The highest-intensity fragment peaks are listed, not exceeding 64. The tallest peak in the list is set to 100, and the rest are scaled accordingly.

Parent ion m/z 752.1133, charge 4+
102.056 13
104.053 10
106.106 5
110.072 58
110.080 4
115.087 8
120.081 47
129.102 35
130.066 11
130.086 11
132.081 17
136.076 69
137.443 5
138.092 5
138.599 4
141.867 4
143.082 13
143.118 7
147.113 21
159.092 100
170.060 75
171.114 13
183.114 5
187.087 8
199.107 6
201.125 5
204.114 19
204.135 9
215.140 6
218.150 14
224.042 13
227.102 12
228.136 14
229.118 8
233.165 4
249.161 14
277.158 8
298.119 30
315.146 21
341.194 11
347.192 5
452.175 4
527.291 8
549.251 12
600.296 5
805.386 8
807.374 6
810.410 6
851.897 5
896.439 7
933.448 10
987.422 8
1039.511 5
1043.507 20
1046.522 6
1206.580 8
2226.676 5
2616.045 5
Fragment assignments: y1 at 147.113 | y2 at 218.150 | y3 at 347.192 | y5 at 549.251 | y8 at 896.439 | y9 at 1043.507 | y10 at 1206.580 | y14^2 at 851.897 | b2 at 315.146 | y1-H2O at 129.102 | y1-NH3 at 130.086 | y2-NH3 at 201.125 | b2-NH3 at 298.119 | internal-LN at 228.136 | internal-DL at 229.118 | internal-YL-CO at 249.161 | internal-YL at 277.158 | immonium E at 102.056 | immonium M at 104.053 | immonium H at 110.072 | immonium F at 120.081 | immonium Y at 136.076 | immonium W at 159.092
First choice: WQYLNKEDLLMLDHYFSFISDEAK, probability 0.90
Molecular formula: C140H201N31O41S; Calculated monoisotopic mass: 3004.4317 Da; Precursor error: -2.5 ppm; Explained intensity: 61%; Bonds covered: 9 of 23; Protein: HTH-type transcriptional repressor RghR (rghR, O32236); Position in protein: 106-129; Order taken from the database: W1-Q2, Y3-L10, M11-H14, S17-I19, S20-D21

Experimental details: This sample is of Bacillus subtilis subsp. subtilis str. 168 origin. Recorded for this sample: strain: 168. Protein cleavage by trypsin. Acquisition instrument: Q Exactive.